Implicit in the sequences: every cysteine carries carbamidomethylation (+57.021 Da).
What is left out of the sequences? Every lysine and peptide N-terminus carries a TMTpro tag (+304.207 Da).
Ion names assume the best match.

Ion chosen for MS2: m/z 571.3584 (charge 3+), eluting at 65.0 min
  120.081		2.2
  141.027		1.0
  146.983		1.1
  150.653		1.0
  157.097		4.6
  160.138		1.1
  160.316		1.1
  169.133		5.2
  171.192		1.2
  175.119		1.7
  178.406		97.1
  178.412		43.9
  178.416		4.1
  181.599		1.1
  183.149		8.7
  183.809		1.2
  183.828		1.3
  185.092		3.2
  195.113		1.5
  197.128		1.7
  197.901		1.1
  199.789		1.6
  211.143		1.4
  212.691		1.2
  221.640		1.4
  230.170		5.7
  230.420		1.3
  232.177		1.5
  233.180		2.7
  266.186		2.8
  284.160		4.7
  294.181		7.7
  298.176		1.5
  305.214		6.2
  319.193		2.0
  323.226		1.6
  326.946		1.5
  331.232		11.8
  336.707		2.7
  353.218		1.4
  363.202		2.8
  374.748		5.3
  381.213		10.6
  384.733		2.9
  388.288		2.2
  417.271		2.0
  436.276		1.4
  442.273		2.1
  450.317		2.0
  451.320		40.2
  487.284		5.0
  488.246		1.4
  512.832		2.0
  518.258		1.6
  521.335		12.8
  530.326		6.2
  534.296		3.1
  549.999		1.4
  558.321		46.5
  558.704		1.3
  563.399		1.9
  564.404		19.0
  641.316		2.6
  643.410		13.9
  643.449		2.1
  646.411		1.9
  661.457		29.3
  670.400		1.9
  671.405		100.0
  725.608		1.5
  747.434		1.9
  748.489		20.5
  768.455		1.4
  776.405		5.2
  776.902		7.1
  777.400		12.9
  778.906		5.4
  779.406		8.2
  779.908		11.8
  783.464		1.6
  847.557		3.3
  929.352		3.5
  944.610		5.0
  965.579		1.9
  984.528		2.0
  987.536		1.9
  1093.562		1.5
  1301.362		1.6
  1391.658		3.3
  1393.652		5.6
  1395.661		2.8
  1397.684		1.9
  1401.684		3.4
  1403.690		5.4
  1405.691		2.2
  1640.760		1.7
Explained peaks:
| m/z | ion |
|---|---|
| 451.320 | y1 +K |
| 564.404 | y2 +L |
| 661.457 | y3 +P |
| 331.232 | y3²⁺ |
| 748.489 | y4 +S |
| 374.748 | y4²⁺ |
| 847.557 | y5 +V |
| 944.610 | y6 +P |
| 521.335 | y7²⁺ +P |
| 487.284 | b2 +E[Dehydrated]A |
| 558.321 | b3 +A |
| 671.405 | b4 +L |
| 768.455 | b5 +P |
| 643.449 | y3-H2O |
| 530.326 | a3 |
| 643.410 | a4 |
| 157.097 | int. SP-CO |
| 169.133 | int. PV-CO |
| 183.149 | int. LP-CO |
| 185.092 | int. SP |
| 195.113 | int. PP |
| 197.128 | int. PV |
| 211.143 | int. LP |
| 284.160 | int. PVS |
| 294.181 | int. PPV |
| 298.176 | int. SPL |
| 353.218 | int. AALP |
| 381.213 | int. PPVS |
| 305.214 | intact tag |
Shortlist:
1. E[Dehydrated]AALPPVSPLK (probable, 90%)
Modified residues: dehydration on E1 | Chemical formula: C68[13C]14H136N14[15N]4O20 | Explained intensity: 55% | Protein match: Eukaryotic translation initiation factor 4 gamma 1 (EIF4G1, Q04637) | Location: 1224-1234 | Precursor neutral mass: 1711.053 Da | Order not shown by the fragments: E1-A2

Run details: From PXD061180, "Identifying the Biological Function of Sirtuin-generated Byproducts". The sample comes from Homo sapiens. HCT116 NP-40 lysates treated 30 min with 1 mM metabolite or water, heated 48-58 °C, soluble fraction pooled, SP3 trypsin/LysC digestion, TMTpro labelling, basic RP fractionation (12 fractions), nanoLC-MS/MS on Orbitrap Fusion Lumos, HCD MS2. Experimental condition: strain: HCT116; material: cell lysate; extract: soluble fraction after 48-58 °C heat gradient; multiplexed treatments: water control, O-acetyl-ADP-ribose, ADP-ribose, nicotinamide, NAD, AMP (1 mM each). Digestion protease: trypsin. Note that the data were acquired on Orbitrap Fusion Lumos with HCD fragmentation.